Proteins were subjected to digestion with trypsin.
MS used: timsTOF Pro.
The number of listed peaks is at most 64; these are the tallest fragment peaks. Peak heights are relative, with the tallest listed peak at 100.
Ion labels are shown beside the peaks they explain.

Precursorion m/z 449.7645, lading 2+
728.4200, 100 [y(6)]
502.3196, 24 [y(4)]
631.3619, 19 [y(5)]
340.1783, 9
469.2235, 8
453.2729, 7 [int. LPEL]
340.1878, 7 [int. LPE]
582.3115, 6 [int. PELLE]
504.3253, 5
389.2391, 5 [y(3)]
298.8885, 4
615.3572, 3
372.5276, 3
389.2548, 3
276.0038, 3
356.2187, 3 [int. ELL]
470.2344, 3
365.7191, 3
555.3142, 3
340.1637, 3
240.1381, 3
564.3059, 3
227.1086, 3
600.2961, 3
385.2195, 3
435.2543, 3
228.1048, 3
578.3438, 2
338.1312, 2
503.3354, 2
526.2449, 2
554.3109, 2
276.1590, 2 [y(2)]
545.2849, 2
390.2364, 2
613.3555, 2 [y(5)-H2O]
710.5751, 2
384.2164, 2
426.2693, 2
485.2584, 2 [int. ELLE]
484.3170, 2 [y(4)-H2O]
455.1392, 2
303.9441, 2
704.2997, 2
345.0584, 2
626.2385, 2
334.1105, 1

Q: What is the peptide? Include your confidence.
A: GLPELLEK
Chance of being right: 0.99

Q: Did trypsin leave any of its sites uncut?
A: No.

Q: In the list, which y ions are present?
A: y2, y3, y4, y5 and y6.

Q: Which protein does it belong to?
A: Ferrous iron transport protein B (CCNA_00749, A0A0H3C5G5), residues 169 to 176.

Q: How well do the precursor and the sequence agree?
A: Compared with the calculated m/z (449.7658), the error amounts to -3.0 ppm.